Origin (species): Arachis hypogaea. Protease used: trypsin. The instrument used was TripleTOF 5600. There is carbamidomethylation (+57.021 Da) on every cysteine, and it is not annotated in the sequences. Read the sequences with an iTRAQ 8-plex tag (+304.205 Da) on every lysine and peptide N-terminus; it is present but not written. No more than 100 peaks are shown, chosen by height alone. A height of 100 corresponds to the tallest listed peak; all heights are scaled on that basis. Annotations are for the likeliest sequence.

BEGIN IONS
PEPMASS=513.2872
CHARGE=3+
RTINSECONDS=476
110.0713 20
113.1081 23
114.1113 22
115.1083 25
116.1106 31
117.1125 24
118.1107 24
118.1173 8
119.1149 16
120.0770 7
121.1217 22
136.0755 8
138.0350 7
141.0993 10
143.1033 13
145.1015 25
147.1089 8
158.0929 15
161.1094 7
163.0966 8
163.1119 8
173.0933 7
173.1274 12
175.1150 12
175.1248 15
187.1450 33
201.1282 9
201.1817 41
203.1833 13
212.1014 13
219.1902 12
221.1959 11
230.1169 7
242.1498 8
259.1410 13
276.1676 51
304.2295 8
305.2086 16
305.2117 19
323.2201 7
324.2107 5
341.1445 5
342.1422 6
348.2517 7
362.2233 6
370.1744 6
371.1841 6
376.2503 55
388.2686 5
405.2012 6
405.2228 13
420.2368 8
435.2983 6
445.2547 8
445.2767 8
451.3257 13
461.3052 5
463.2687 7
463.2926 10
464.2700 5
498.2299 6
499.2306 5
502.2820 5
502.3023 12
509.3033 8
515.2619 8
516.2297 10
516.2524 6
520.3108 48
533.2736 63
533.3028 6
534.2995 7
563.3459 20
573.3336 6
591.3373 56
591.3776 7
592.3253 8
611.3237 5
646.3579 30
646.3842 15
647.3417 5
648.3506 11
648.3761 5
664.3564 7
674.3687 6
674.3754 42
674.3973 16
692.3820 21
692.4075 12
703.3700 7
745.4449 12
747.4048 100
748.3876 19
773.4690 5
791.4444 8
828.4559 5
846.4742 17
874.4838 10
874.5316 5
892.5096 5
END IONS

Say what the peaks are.
276.1676: y2 +TR
405.2012: y3 +E
533.2736: y4 +Q
646.3579: y5 +I
747.4048: y6 +T
846.4742: y7 +V
376.2503: b1 +A
463.2926: b2 +S
520.3108: b3 +G
591.3373: b4 +A
692.3820: b5 +T
791.4444: b6 +V
892.5096: b7 +T
158.0929: y1-17
259.1410: y2-17
515.2619: y4-18
516.2524: y4-17
828.4559: y7-18
445.2767: b2-18
502.3023: b3-18
573.3336: b4-18
674.3754: b5-18
874.4838: b7-18
348.2517: a1
563.3459: a4
173.0933: int AT
242.1498: int IQ
305.2117: whole tag
113.1081: tag reporter
114.1113: tag reporter
115.1083: tag reporter
116.1106: tag reporter
117.1125: tag reporter
118.1107: tag reporter
118.1173: tag reporter
119.1149: tag reporter
121.1217: tag reporter

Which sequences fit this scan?
- ASGATVTIQETR, probability 0.98

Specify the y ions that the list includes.
y2, y3, y4, y5, y6 and y7.

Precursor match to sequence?
Computed m/z 513.2878, giving -1.1 ppm error.

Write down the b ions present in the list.
b1, b2, b3, b4, b5, b6 and b7.

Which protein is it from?
K Homology domain-containing protein (Ahy_A06g027533, A0A445CP08), residues 406 to 417; number of other genes with the same peptide: 1.